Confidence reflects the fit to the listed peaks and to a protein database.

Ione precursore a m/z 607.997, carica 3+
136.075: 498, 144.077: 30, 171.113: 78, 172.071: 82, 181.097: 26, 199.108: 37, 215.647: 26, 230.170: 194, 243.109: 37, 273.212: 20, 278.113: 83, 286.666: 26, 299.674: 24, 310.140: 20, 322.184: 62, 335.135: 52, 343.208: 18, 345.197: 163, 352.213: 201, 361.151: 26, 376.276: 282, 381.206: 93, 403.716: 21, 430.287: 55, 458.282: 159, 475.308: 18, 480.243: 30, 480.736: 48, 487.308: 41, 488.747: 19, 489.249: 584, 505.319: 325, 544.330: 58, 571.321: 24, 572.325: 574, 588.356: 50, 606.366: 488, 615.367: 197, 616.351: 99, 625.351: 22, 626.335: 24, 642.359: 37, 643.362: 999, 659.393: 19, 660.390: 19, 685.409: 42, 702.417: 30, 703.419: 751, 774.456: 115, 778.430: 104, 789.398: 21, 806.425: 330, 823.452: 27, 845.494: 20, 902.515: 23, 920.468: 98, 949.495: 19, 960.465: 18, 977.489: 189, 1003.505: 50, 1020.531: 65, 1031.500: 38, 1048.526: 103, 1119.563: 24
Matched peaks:
ion	m/z
y1 +K[TMT6plex]	376.276
y2 +E	505.319
y3 +T	606.366
y4 +P	703.419
y4^2	352.213
y5 +A	774.456
y6 +A	845.494
y7 +G	902.515
b1 +[TMT6plex]-D	345.197
b2 +I	458.282
b3 +N	572.325
b4 +A	643.362
b5 +Y	806.425
b6 +N	920.468
b7 +G	977.489
b8 +A	1048.526
b9 +A	1119.563
y2-H2O	487.308
y3-H2O	588.356
y4-H2O	685.409
y4-H2O^2	343.208
b4-H2O	625.351
b4-NH3	626.335
b5-NH3	789.398
b7-NH3	960.465
b8-NH3	1031.500
a2	430.287
a3	544.330
a4	615.367
a5	778.430
a7	949.495
a8	1020.531
NG-CO internal	144.077
PT-CO internal	171.113
NG internal	172.071
PT-H2O internal	181.097
PT internal	199.108
NGA internal	243.109
YN internal	278.113
YNG internal	335.135
immonium Y	136.075
tag ion	230.170
ID: [TMT6plex]-DINAYNGAAPTEK[TMT6plex]
Reliability: high
Explained intensity: 84% | Cleavages seen: 12 of 12 | From protein: Peroxiredoxin-6 (Prdx6, O35244) | Protein positions: 85-97 | Organism: Rattus norvegicus

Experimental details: The material is from Rattus norvegicus. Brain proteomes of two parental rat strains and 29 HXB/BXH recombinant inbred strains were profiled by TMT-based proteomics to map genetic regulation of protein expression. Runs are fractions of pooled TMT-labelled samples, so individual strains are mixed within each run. Sample conditions: material: whole brain. Digested with trypsin. The mass spectrometer used was Orbitrap Fusion, with HCD as the fragmentation method.